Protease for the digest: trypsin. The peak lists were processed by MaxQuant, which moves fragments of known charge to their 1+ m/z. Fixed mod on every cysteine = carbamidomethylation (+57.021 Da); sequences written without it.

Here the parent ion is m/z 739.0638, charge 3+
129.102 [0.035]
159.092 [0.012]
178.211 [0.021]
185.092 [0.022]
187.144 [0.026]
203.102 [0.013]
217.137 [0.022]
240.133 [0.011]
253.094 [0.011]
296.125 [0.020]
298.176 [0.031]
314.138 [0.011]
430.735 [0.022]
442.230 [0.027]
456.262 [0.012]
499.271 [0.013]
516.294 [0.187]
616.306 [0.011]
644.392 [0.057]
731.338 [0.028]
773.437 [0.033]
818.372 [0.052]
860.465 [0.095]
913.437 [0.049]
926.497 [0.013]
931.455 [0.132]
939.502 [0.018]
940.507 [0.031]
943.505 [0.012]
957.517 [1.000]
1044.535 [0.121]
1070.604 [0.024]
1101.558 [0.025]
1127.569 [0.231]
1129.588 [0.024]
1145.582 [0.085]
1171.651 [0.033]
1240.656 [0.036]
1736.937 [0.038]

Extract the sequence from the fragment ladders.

With m/z 739.0638 and charge 3+, the precursor has a neutral mass of 2214.170 Da.

Take water plus a proton (19.018) as the start and read the y series from the C-terminus:
y(n) 516.294: +497.276 = a stretch of undetermined residues
y(n) 644.392: +128.098 = K
y(n) 773.437: +129.045 = E
y(n) 860.465: +87.028 = S
y(n) 957.517: +97.052 = P
y(n) 1070.604: +113.087 = L/I
y(n) 1171.651: +101.047 = T
y(n) 1736.937: +565.286 = a stretch of undetermined residues
Last y ion to MH+: 478.24 = a stretch of undetermined residues

b series, read from the N-terminus, starting from a proton (1.007):
b2 203.102: +202.095 = a gap that fits A + M, or T + T (order open)
b(n) 616.306: +413.204 = a stretch of undetermined residues
b(n) 731.338: +115.032 = D
b(n) 818.372: +87.034 = S
b(n) 931.455: +113.083 = L/I
b(n) 1044.535: +113.080 = L/I
b(n) 1145.582: +101.047 = T

Joining the ladders at b 203.102 and y 1736.937: 276.15 = a gap that fits L/I + Y (order open)
Joining the ladders at b 616.306 and y 1736.937: 137.06 = H

Together the steps give (202.095 Da)(276.15 Da)HDSLLTLPSEK(497.276 Da), with each open stretch written as its mass. Any L could be I.

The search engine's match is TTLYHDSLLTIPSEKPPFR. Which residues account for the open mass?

TT weighs 202.095, for the gap of 202.095.
LY weighs 276.147, for the gap of 276.15.
PPFR weighs 497.275, for the gap of 497.276.
The peptide's calculated mass is 2214.168 Da.

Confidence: 99%
Labelled peaks:
516.294	y4
644.392	y5 +K
773.437	y6 +E
860.465	y7 +S
430.735	y7++
957.517	y8 +P
1070.604	y9 +I
1171.651	y10 +T
1736.937	y15
203.102	b2 +TT
616.306	b5 +LYH
731.338	b6 +D
818.372	b7 +S
931.455	b8 +L
1044.535	b9 +L
1145.582	b10 +T
499.271	y4-NH3
939.502	y8-H2O
185.092	b2-H2O
298.176	b3-H2O
913.437	b8-H2O
1127.569	b10-H2O
1240.656	b11-H2O
253.094	int. HD
296.125	int. PSE-H2O
314.138	int. PSE
442.230	int. PSEK